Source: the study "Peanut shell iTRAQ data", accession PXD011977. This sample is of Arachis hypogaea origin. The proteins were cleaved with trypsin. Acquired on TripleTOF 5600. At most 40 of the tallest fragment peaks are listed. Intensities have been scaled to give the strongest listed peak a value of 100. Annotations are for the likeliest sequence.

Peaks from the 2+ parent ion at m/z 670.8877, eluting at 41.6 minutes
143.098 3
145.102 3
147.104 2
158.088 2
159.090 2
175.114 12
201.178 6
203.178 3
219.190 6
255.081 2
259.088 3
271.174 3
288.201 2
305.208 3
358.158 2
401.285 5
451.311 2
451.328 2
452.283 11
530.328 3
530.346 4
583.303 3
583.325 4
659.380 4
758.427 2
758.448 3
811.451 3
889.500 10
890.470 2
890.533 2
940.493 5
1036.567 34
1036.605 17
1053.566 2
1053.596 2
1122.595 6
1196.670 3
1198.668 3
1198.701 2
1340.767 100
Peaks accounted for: 288.201 is y2 +LR, 401.285 is y3 +L, 530.328 is y4 +E, 659.380 is y5 +E, 758.448 is y6 +V, 889.500 is y7 +M, 452.283 is b1 +[iTRAQ8plex]-F, 583.325 is b2 +M, 811.451 is b4 +VE, 940.493 is b5 +E, 1053.566 is b6 +L, 271.174 is y2-NH3, 1340.767 is prec
Possible identities:
1. [iTRAQ8plex]-FMVEELLR	probable, 90%
PTMs: an iTRAQ 8-plex tag on the N-terminus
Monoisotopic mass: 1339.7477 Da
Intensity explained: 54%
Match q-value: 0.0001
Order not fixed by the main ion series: L7-R8